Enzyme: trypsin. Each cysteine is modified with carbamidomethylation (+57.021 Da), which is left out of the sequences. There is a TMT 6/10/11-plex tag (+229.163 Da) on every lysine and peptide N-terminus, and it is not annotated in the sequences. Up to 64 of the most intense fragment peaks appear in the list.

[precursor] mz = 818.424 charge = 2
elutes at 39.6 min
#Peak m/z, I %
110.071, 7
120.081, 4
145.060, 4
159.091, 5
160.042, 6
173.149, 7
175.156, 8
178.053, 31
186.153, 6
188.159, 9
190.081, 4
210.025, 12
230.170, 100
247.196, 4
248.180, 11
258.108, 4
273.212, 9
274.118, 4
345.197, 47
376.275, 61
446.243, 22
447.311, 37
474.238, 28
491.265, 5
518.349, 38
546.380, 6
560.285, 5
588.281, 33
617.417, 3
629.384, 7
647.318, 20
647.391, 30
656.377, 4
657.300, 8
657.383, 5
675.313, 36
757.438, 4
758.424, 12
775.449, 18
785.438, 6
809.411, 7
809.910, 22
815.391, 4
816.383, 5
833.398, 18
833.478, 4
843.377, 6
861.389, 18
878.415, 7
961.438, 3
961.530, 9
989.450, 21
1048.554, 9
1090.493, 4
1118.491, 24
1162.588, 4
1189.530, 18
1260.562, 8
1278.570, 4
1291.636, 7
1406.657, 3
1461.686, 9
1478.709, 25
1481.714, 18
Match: DENSWQEAAK
Confidence in the match: secure, 99%
Modifications: only the fixed ones
Formula: C65[13C]8H112N16[15N]2O24
Intensity explained: 74%
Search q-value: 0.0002
Observed mass: 1634.833 Da
Ions assigned:
376.28  y1
447.31  y2
518.35  y3
647.39  y4
775.45  y5
961.53  y6
1048.55  y7
1291.64  y9
345.20  b1
474.24  b2
588.28  b3
675.31  b4
861.39  b5
989.45  b6
1118.49  b7
1189.53  b8
1260.56  b9
629.38  y4-H2O
757.44  y5-H2O
758.42  y5-NH3
657.30  b4-H2O
843.38  b5-H2O
446.24  a2
560.29  a3
647.32  a4
833.40  a5
1090.49  a7
809.41  precursor-H2O++
809.91  precursor-NH3++
258.11  int QE
274.12  int SW
159.09  immonium W
230.17  cleaved tag